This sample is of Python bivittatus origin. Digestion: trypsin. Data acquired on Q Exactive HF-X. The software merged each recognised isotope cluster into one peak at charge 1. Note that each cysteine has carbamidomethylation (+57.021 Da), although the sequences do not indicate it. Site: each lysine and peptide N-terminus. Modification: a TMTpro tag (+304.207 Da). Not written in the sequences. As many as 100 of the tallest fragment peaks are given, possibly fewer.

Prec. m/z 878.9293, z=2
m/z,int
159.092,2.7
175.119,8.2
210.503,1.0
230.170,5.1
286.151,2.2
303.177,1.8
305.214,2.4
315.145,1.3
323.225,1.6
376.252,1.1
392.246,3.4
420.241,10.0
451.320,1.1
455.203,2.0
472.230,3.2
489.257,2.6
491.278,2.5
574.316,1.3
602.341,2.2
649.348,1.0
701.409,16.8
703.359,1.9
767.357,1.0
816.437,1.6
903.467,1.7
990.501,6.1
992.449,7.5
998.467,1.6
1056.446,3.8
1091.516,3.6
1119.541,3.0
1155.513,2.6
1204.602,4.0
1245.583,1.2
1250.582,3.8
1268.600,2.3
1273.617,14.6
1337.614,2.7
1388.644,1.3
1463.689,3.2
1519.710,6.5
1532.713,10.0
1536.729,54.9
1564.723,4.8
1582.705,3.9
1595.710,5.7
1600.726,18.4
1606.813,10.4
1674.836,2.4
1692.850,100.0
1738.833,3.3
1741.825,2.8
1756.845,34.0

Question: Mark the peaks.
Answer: 175.12 is y1; 303.18 is y2; 489.26 is y3; 602.34 is y4; 701.41 is y5; 816.44 is y6; 903.47 is y7; 990.50 is y8; 1119.54 is y9; 1337.61 is y11; 420.24 is b1; 491.28 is b2; 767.36 is b4; 1056.45 is b7; 1155.51 is b8; 1268.60 is b9; 286.15 is y2-NH3; 472.23 is y3-NH3; 1273.62 is y11-CH4SO; 574.32 is b3-CH4SO; 703.36 is b4-CH4SO; 992.45 is b7-CH4SO; 1091.52 is b8-CH4SO; 1204.60 is b9-CH4SO; 1250.58 is b9-H2O; 1564.72 is b11-H2O; 392.25 is a1; 1756.85 is precursor; 159.09 is W immonium; 305.21 is whole tag

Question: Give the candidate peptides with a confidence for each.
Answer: {"DAM(ox)ESSDVIWQR": "confident"}

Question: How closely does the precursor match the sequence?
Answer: Calculated m/z: 878.9284; error: +1.0 ppm.

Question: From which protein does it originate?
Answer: LanC-like protein 2 (LANCL2, A0A9F2KUB8), residues 351 to 362.

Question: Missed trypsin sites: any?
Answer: None.

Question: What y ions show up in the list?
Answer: y1, y2, y3, y4, y5, y6, y7, y8, y9 and y11.